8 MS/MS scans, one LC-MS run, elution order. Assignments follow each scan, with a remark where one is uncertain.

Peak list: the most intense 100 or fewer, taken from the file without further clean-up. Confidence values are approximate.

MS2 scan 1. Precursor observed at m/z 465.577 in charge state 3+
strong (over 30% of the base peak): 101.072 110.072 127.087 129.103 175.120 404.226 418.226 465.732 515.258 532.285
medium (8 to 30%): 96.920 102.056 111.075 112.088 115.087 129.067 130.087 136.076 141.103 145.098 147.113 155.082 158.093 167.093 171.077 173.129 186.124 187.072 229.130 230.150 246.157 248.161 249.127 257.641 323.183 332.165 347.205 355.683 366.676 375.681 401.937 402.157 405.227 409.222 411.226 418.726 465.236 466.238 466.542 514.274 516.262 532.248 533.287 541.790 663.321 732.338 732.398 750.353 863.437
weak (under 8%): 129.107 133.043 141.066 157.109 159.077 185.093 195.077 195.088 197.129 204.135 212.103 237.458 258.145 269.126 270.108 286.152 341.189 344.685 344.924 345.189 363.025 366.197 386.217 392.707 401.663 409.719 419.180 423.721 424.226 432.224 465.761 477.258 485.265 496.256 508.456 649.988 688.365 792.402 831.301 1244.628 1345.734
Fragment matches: {"175.120": "y1", "246.157": "y2", "347.205": "y3", "404.226": "y4", "532.285": "y5", "732.398": "y7", "155.082": "b2", "477.258": "b4", "663.321": "b6", "332.165": "b6^2", "750.353": "b7", "375.681": "b7^2", "863.437": "b8", "432.224": "b8^2", "496.256": "b9^2", "157.109": "y1-H2O", "158.093": "y1-NH3", "229.130": "y2-NH3", "386.217": "y4-H2O", "514.274": "y5-H2O", "515.258": "y5-NH3", "257.641": "y5-H2O^2", "732.338": "b7-H2O", "366.676": "b7-H2O^2", "127.087": "a2", "141.066": "int GT-H2O", "159.077": "int GT", "187.072": "int AD", "323.183": "int H[+57.0215]K", "101.072": "imm. Q", "110.072": "imm. H", "112.088": "imm. R-NH3", "111.075": "imm. H+i", "258.145": "y5-H2O^2+i", "405.227": "y4+i", "516.262": "y5-NH3+i", "533.287": "y5+i"}
Ranked matches:
* GPH[+57.0215]KADSIQGTAR - unlikely
* GPHK[+57.0215]ADSIQGTAR - unlikely
* [+57.0215]-GPHKADSIQGTAR - unlikely
The site of the modification is ambiguous.

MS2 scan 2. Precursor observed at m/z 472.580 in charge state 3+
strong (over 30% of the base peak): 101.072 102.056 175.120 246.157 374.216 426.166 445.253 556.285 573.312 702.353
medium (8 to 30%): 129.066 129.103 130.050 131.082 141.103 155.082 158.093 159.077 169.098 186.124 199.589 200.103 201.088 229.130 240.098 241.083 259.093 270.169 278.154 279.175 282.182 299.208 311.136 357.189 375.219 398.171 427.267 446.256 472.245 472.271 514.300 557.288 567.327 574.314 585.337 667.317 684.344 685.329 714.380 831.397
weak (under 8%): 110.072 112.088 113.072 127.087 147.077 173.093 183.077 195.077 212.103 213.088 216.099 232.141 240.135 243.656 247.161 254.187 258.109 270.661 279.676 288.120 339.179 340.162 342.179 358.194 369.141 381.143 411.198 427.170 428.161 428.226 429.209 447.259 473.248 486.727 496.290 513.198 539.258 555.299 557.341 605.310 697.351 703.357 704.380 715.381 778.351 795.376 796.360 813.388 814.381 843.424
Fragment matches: {"175.120": "y1", "246.157": "y2", "374.216": "y3", "445.253": "y4", "573.312": "y5", "702.353": "y6", "831.397": "y7", "299.208": "b2", "427.267": "b3", "514.300": "b4", "585.337": "b5", "714.380": "b6", "843.424": "b7", "158.093": "y1-NH3", "229.130": "y2-NH3", "357.189": "y3-NH3", "428.226": "y4-NH3", "556.285": "y5-NH3", "684.344": "y6-H2O", "685.329": "y6-NH3", "813.388": "y7-H2O", "486.727": "y9-NH3^2", "282.182": "b2-NH3", "141.103": "b2-H2O^2", "496.290": "b4-H2O", "567.327": "b5-H2O", "697.351": "b6-NH3", "557.341": "a5", "131.082": "int SA-CO", "159.077": "int SA", "173.093": "int AE-CO", "183.077": "int AE-H2O", "200.103": "int QA", "201.088": "int AE", "216.099": "int QS", "240.098": "int EQ-H2O", "241.083": "int EE-H2O", "258.109": "int EQ", "259.093": "int EE", "288.120": "int SAE", "101.072": "imm. Q", "102.056": "imm. E", "112.088": "imm. R-NH3", "247.161": "y2+i", "358.194": "y3-NH3+i", "375.219": "y3+i", "446.256": "y4+i", "447.259": "y4+2i", "557.288": "y5-NH3+i", "574.314": "y5+i", "703.357": "y6+i", "715.381": "b6+i"}
Ranked matches:
* [+57.0215]-LKQSAEEQAQAR - possible
* LK[+57.0215]QSAEEQAQAR - unlikely
The site of the modification is ambiguous.

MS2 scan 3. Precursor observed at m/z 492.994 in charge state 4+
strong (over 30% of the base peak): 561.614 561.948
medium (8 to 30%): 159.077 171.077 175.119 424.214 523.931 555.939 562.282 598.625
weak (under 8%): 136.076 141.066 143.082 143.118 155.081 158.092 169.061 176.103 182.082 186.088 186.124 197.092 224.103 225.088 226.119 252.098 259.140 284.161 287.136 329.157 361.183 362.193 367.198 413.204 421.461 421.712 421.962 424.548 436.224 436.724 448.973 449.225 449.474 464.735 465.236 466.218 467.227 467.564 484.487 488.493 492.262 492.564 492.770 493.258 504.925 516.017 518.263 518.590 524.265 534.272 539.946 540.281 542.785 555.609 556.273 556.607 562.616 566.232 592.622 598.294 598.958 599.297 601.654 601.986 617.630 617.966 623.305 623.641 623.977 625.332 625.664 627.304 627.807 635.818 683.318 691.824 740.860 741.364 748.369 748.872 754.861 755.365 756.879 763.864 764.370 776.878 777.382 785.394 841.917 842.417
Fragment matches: {"175.119": "y1", "361.183": "y3", "436.224": "y8^2", "464.735": "y9^2", "542.785": "y10^2", "362.193": "y10^3", "635.818": "y12^2", "424.214": "y12^3", "467.227": "y13^3", "756.879": "y14^2", "504.925": "y14^3", "785.394": "y15^2", "523.931": "y15^3", "841.917": "y16^2", "561.614": "y16^3", "421.461": "y16^4", "623.305": "y18^3", "159.077": "b2", "287.136": "b3", "598.294": "b12^2", "555.939": "b17^3", "158.092": "y1-NH3", "534.272": "y10-NH3^2", "627.304": "y12-NH3^2", "691.824": "y13-NH3^2", "748.369": "y14-NH3^2", "776.878": "y15-NH3^2", "141.066": "b2-H2O", "259.140": "a3", "488.493": "precursor-H2O^4", "143.082": "int P[+15.9949]G-CO", "155.081": "int GP", "171.077": "int P[+15.9949]G", "186.088": "int GQ", "284.161": "int P[+15.9949]GL", "413.204": "int P[+15.9949]GLE", "421.712": "y16^4+i", "421.962": "y16^4+2i", "424.548": "y12^3+i", "436.724": "y8^2+i", "465.236": "y9^2+i", "467.564": "y13^3+i", "524.265": "y15^3+i", "556.273": "b17^3+i", "556.607": "b17^3+2i", "561.948": "y16^3+i", "562.282": "y16^3+2i", "562.616": "y16^3+3i", "623.641": "y18^3+i", "623.977": "y18^3+2i", "627.807": "y12-NH3^2+i", "748.872": "y14-NH3^2+i", "777.382": "y15-NH3^2+i", "842.417": "y16^2+i"}
Ranked matches:
* TGQP[+15.9949]GLEGERGPP[+15.9949]GSRGER - likely
* TGQP[+15.9949]GLEGERGP[+15.9949]PGSRGER - unlikely
The site of the modification is ambiguous.

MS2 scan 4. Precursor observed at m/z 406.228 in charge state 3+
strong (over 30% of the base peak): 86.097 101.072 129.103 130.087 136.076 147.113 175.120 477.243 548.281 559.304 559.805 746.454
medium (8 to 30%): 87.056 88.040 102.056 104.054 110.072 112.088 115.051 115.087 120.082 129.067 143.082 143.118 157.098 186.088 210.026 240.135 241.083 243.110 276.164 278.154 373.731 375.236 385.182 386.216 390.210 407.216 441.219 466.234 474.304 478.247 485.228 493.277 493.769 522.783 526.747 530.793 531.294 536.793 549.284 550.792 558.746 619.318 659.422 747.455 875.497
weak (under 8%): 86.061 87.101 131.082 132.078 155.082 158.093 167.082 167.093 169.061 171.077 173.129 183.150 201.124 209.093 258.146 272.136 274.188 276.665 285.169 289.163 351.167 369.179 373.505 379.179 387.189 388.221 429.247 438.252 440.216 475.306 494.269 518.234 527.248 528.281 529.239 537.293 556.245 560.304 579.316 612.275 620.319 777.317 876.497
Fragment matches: {"175.120": "y1", "274.188": "y2", "375.236": "y3", "474.304": "y4", "659.422": "y5", "746.454": "y6", "373.731": "y6^2", "875.497": "y7", "438.252": "y7^2", "530.793": "y9^2", "559.304": "y10^2", "157.098": "b2", "158.093": "y1-NH3", "429.247": "y7-H2O^2", "493.277": "y8-H2O^2", "493.769": "y8-NH3^2", "550.792": "y10-NH3^2", "129.103": "a2", "243.110": "int GGQ", "101.072": "imm. Q", "102.056": "imm. E", "112.088": "imm. R-NH3", "475.306": "y4+i", "494.269": "y8-NH3^2+i", "531.294": "y9^2+i", "559.805": "y10^2+i", "560.304": "y10^2+2i", "747.455": "y6+i", "876.497": "y7+i"}
Ranked matches:
* VGGQESK[+57.0215]VTVR - probable
Molecular formula: C50H89N17O18; Protein: Tenascin-X (TNXB, P22105); Taxon: Homo sapiens

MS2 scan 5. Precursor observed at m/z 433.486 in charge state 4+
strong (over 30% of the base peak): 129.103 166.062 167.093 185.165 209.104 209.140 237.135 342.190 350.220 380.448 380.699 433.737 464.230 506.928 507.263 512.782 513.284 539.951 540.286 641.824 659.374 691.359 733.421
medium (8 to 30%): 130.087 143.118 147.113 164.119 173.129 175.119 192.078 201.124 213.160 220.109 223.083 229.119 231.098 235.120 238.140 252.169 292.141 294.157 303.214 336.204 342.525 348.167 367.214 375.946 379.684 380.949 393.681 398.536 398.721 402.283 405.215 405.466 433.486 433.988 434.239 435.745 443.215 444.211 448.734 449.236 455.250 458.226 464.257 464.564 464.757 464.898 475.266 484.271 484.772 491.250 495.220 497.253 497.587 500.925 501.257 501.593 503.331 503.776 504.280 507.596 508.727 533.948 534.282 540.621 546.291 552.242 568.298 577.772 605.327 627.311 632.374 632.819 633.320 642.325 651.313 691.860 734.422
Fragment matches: {"147.113": "y1", "303.214": "y2", "402.283": "y3", "503.331": "y4", "252.169": "y4^2", "632.374": "y5", "733.421": "y6", "367.214": "y6^2", "464.257": "y7^2", "512.782": "y8^2", "342.190": "y8^3", "641.824": "y10^2", "691.359": "y11^2", "506.928": "y12^3", "380.448": "y12^4", "539.951": "y13^3", "405.215": "y13^4", "213.160": "b2", "350.220": "b3", "129.103": "y1-H2O", "130.087": "y1-NH3", "455.250": "y7-H2O^2", "503.776": "y8-H2O^2", "568.298": "y9-H2O^2", "632.819": "y10-H2O^2", "185.165": "a2", "433.486": "precursor^4", "336.204": "int VHV", "495.220": "int HVEE", "342.525": "y8^3+i", "380.699": "y12^4+i", "380.949": "y12^4+2i", "405.466": "y13^4+i", "433.737": "precursor^4+i", "433.988": "precursor^4+2i", "434.239": "precursor^4+3i", "464.757": "y7^2+i", "504.280": "y8-H2O^2+i", "507.263": "y12^3+i", "507.596": "y12^3+2i", "513.284": "y8^2+i", "540.286": "y13^3+i", "540.621": "y13^3+2i", "633.320": "y10-H2O^2+i", "642.325": "y10^2+i", "691.860": "y11^2+i", "734.422": "y6+i"}
Ranked matches:
* LVHVEEPH[+57.0215]TETVRK - likely

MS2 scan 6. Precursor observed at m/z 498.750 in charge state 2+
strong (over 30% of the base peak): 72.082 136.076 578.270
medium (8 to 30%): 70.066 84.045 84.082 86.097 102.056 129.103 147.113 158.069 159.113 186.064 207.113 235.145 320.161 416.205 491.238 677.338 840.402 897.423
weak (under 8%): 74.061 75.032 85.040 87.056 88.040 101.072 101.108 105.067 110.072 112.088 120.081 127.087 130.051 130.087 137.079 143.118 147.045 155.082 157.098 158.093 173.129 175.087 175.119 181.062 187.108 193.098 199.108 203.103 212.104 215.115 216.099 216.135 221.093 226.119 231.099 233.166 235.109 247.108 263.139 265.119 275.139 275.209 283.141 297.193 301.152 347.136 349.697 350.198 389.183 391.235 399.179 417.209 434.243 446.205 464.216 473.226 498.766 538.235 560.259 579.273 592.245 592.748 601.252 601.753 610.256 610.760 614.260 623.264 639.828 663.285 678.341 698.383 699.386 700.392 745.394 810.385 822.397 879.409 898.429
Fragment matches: {"175.119": "y1", "491.238": "y4", "578.270": "y5", "677.338": "y6", "840.402": "y7", "897.423": "y8", "157.098": "b2", "320.161": "b3", "158.093": "y1-NH3", "215.115": "y2-NH3", "416.205": "y3-H2O", "473.226": "y4-H2O", "560.259": "y5-H2O", "822.397": "y7-H2O", "879.409": "y8-H2O", "129.103": "a2", "159.113": "int VS-CO", "187.108": "int VS", "193.098": "int GY-CO", "221.093": "int GY", "235.145": "int YV-CO", "263.139": "int YV", "347.136": "int SGW[+15.9949]", "446.205": "int VSGW[+15.9949]", "72.082": "imm. V", "112.088": "imm. R-NH3", "136.076": "imm. Y", "137.079": "imm. Y+i", "417.209": "y3-H2O+i", "579.273": "y5+i", "678.341": "y6+i", "898.429": "y8+i"}
Ranked matches:
* VGYVSGW[+15.9949]GR - likely

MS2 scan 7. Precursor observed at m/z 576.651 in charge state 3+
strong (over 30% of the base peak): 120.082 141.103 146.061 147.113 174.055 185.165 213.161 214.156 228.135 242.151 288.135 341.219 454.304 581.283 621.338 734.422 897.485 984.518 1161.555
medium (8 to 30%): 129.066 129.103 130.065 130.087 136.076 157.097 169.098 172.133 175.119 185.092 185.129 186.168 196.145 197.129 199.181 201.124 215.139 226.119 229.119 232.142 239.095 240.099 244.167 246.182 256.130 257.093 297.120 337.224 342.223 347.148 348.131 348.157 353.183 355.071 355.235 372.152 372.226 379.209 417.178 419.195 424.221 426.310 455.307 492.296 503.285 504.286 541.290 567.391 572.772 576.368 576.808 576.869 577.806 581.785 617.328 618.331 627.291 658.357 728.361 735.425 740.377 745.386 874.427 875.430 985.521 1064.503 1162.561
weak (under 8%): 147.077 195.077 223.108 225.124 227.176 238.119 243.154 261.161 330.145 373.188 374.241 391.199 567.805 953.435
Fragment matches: {"147.113": "y1", "246.182": "y2", "374.241": "y3", "503.285": "y4", "617.328": "y5", "745.386": "y6", "874.427": "y7", "1064.503": "y8", "1161.555": "y9", "581.283": "y9^2", "213.161": "b2", "341.219": "b3", "454.304": "b4", "567.391": "b5", "129.103": "y1-H2O", "130.087": "y1-NH3", "728.361": "y6-NH3", "572.772": "y9-NH3^2", "185.165": "a2", "426.310": "a4", "355.235": "int QIL", "372.152": "int EQN", "417.178": "int PW[+3.9949]E", "186.168": "a2+i", "342.223": "b3+i", "455.307": "b4+i", "581.785": "y9^2+i", "618.331": "y5+i", "875.430": "y7+i", "1162.561": "y9+i"}
Ranked matches:
* IVQILPW[+3.9949]EQNEQVK - probable
Molecular formula: C78H126N20O24; Protein: Apolipoprotein B-100 (APOB, P04114); Taxon: Homo sapiens

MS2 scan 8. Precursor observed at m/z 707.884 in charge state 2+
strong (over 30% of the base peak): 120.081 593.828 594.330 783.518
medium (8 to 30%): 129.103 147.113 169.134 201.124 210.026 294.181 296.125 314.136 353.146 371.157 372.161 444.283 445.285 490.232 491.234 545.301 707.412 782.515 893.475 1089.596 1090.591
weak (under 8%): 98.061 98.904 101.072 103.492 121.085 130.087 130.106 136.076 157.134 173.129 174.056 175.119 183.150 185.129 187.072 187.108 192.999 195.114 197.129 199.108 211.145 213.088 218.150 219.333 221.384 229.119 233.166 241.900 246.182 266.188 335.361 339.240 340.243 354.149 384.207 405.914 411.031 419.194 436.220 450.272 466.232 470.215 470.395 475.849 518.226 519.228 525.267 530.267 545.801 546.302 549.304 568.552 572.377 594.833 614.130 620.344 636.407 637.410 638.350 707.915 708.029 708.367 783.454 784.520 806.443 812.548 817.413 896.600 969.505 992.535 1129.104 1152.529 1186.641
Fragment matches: {"147.113": "y1", "218.150": "y2", "436.220": "y3", "549.304": "y4", "806.443": "y7", "893.475": "y8", "992.535": "y9", "1089.596": "y10", "545.301": "y10^2", "1186.641": "y11", "593.828": "y11^2", "229.119": "b2", "129.103": "y1-H2O", "130.087": "y1-NH3", "419.194": "y3-NH3", "201.124": "a2", "294.181": "int PPV", "525.267": "int PPVSGS", "130.106": "y1-H2O+i", "545.801": "y10^2+i", "546.302": "y10^2+2i", "594.330": "y11^2+i", "594.833": "y11^2+2i", "1090.591": "y10+i"}
Ranked matches:
* DLPPVSGSIIW[+31.9898]AK - probable
Molecular formula: C65H103N15O20; Protein: Cytoplasmic dynein 1 heavy chain 1 (DYNC1H1, Q14204); Taxon: Homo sapiens

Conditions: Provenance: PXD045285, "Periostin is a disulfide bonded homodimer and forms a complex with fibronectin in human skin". The analysed material came from Homo sapiens. Proteins were digested with trypsin. Acquired on Orbitrap Eclipse with HCD.